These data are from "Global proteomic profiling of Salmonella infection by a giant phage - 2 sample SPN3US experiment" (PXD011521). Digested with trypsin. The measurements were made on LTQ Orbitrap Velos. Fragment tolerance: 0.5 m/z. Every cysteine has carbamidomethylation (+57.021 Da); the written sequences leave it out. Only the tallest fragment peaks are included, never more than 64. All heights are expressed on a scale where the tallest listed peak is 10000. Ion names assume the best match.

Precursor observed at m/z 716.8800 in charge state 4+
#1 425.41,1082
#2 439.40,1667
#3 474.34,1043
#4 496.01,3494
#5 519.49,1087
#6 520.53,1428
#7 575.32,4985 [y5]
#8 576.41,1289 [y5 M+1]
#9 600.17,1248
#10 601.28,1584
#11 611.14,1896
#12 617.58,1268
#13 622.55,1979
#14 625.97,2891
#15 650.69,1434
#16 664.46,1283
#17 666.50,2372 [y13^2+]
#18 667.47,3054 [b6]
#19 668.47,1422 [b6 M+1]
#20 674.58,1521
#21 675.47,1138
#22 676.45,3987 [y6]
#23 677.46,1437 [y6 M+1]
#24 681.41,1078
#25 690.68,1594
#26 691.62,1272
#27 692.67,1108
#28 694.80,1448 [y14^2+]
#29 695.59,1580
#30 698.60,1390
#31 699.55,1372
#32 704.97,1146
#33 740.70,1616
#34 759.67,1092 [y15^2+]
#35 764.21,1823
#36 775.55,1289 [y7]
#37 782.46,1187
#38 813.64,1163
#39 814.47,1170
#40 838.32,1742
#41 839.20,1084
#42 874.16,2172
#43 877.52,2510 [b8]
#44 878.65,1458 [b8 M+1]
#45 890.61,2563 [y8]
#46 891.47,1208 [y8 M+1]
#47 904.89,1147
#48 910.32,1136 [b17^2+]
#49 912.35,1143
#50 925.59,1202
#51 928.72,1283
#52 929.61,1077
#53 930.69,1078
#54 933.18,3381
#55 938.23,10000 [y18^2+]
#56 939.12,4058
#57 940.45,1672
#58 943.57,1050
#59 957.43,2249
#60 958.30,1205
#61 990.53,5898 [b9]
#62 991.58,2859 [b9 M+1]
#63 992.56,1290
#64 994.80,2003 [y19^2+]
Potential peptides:
* LNVPENPIIPFIEGDGIGVDVTPAM[Oxidation]LK, probability 90%
Precursor error: -4.6 ppm
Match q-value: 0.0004